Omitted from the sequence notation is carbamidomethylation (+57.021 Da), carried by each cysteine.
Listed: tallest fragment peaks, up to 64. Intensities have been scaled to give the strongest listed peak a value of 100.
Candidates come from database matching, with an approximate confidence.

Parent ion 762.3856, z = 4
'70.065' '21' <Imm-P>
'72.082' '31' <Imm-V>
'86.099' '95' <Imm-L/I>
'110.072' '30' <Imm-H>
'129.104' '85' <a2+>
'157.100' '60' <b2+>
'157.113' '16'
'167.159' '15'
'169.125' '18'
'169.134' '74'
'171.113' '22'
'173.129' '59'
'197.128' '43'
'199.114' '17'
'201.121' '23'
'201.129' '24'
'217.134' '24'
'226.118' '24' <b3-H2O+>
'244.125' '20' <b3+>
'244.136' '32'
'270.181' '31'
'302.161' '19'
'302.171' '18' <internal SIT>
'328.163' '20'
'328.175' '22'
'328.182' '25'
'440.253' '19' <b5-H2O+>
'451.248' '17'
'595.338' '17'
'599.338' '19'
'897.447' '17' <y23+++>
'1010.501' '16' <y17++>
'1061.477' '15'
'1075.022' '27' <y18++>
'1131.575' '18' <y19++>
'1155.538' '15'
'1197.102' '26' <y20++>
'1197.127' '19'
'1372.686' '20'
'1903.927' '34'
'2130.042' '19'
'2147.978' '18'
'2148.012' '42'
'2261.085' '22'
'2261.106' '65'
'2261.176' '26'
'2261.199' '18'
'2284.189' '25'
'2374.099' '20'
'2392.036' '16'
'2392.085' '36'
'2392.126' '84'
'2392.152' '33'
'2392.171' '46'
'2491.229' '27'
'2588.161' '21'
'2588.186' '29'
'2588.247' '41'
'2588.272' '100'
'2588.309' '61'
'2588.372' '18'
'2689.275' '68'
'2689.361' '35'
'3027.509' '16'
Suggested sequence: GVSITPVMIEDVLRGFDEVNEFHSSIR
Confidence in the match: 90%
Other possibilities: none found
PTMs: none
Chemical formula: C134H212N36O43S
Intensity explained: 25%
Cleavages seen: 7 of 26
Protein match: Coenzyme F390 synthase-like protein (Q8GMG7)
Protein positions: 339-365
Neutral mass: 3045.513 Da
Order not fixed by the main ion series: G1-V2, T5-V7, D11-R27

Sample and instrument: In terms of species, the sample is from Streptomyces globisporus. The sample: material: mycelium; setting: rhizosphere isolate of wild medicinal plants; medium: ISP-4 broth; time: 3 days growth; extract: intracellular proteins, tryptic digest. Digest: trypsin. Acquired on TripleTOF 5600.